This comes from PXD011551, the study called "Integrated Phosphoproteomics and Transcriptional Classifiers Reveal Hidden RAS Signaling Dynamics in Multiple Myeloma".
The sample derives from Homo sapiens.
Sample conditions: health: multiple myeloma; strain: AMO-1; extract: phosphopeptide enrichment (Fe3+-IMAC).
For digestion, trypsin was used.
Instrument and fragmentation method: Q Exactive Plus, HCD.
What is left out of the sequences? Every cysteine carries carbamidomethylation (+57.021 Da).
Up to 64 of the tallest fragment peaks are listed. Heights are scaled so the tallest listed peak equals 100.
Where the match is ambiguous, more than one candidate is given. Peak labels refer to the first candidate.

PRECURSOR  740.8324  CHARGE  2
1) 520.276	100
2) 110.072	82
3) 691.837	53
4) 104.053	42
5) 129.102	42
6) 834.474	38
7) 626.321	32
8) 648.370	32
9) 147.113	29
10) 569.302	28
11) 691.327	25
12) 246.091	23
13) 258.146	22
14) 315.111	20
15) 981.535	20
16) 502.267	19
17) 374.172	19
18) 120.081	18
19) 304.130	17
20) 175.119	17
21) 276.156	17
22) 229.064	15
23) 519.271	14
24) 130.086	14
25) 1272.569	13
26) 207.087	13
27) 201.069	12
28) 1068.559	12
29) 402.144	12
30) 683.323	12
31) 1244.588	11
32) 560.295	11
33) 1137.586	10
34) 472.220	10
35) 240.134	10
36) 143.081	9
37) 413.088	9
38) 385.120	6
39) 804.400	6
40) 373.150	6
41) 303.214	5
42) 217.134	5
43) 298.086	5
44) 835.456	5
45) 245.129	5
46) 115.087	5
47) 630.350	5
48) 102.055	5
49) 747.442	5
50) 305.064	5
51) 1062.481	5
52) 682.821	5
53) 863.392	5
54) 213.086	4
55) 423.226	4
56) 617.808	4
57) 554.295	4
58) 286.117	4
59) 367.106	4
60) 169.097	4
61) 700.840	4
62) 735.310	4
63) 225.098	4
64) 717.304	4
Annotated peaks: Imm-E = 102.06, Imm-M = 104.05, Imm-F = 120.08, y1-H2O = 129.10, y1-NH3 = 130.09, y1 = 147.11, int PF-CO = 217.13, b2-NH3 = 229.06, int PF = 245.13, b2 = 246.09, y2-H2O = 258.15, y2 = 276.16, b3-H3PO4 = 315.11, int PFE = 374.17, b4-H3PO4 = 402.14, b3 = 413.09, y3 = 423.23, y4-H2O = 502.27, y4 = 520.28, y10-H3PO4++ = 569.30, y11-H3PO4++ = 626.32, y5-H2O = 630.35, y5 = 648.37, precursor-H3PO4++ = 691.84, b7-H3PO4 = 735.31, y6 = 747.44, y7 = 834.47, y8 = 981.54, y9 = 1068.56, y10-H3PO4 = 1137.59
First choice: MNS(+79.97)SFSVKPFEK [very strong]
Chemical formula: C63H98N15O22PS | Matched intensity: 65% | Organism: Homo sapiens | Order taken from the database: M1-N2